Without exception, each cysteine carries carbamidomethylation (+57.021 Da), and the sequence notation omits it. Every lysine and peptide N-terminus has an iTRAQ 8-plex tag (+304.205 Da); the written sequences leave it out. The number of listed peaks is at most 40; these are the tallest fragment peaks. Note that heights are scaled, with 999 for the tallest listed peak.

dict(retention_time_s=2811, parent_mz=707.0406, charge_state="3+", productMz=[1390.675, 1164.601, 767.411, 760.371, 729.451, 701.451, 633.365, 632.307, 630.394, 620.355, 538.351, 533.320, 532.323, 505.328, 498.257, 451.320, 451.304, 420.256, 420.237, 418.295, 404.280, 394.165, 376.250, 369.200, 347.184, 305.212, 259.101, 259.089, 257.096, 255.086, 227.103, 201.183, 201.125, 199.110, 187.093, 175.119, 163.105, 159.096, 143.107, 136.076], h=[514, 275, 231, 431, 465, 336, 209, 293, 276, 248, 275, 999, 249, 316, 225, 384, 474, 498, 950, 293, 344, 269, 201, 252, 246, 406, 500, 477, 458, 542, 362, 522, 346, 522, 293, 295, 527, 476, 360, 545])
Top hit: DLPVPEFGSLQAWEAR
How sure: 90%
Molecular formula: C90[13C]7H147N24[15N]O28; Calculated monoisotopic mass: 2118.1053 Da; Share of listed intensity explained: 33%; Cleavages seen: 7 of 15; Measured neutral mass: 2118.100 Da
Marked peaks: [(175.119, "y1"), (305.212, "whole tag"), (420.237, "b1"), (505.328, "a2"), (533.320, "b2"), (632.307, "y5"), (701.451, "a4"), (729.451, "b4"), (760.371, "y6"), (1164.601, "y10"), (1390.675, "y12")]

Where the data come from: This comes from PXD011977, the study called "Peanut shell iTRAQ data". The sample analysed here came from Arachis hypogaea. The digestion used trypsin. Which instrument? TripleTOF 5600.